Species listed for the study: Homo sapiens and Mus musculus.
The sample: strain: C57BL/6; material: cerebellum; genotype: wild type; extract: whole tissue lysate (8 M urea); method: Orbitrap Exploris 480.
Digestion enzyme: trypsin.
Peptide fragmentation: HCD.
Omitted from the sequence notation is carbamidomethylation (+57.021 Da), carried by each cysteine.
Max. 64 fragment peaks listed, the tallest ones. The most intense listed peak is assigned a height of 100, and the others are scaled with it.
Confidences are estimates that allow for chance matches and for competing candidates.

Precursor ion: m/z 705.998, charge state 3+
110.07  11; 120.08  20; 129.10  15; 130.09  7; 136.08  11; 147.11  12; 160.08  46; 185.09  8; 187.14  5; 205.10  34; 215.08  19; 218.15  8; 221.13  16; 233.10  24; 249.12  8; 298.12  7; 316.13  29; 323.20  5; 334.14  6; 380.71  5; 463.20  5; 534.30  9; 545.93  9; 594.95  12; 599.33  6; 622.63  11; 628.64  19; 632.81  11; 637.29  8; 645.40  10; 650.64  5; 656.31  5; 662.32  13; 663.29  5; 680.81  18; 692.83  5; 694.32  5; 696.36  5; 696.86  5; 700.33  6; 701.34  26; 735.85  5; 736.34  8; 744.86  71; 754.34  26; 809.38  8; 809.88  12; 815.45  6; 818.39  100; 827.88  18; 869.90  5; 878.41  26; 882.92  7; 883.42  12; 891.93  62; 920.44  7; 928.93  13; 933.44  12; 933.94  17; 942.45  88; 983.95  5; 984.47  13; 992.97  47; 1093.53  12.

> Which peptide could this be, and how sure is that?
* MTTFFSHNFNEDRWRK 99%

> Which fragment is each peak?
147.11 y1, 645.40 y4, 323.20 y4 2+, 380.71 y5 2+, 632.81 y9 2+, 701.34 y10 2+, 744.86 y11 2+, 818.39 y12 2+, 891.93 y13 2+, 594.95 y13 3+, 942.45 y14 2+, 628.64 y14 3+, 992.97 y15 2+, 662.32 y15 3+, 233.10 b2, 334.14 b3, 129.10 y1-H2O, 130.09 y1-NH3, 692.83 y10-NH3 2+, 735.85 y11-H2O 2+, 736.34 y11-NH3 2+, 809.38 y12-H2O 2+, 809.88 y12-NH3 2+, 882.92 y13-H2O 2+, 883.42 y13-NH3 2+, 933.44 y14-H2O 2+, 933.94 y14-NH3 2+, 215.08 b2-H2O, 316.13 b3-H2O, 463.20 b4-H2O, 205.10 a2, 221.13 internal-TF-CO, 249.12 internal-TF, 110.07 immonium H, 120.08 immonium F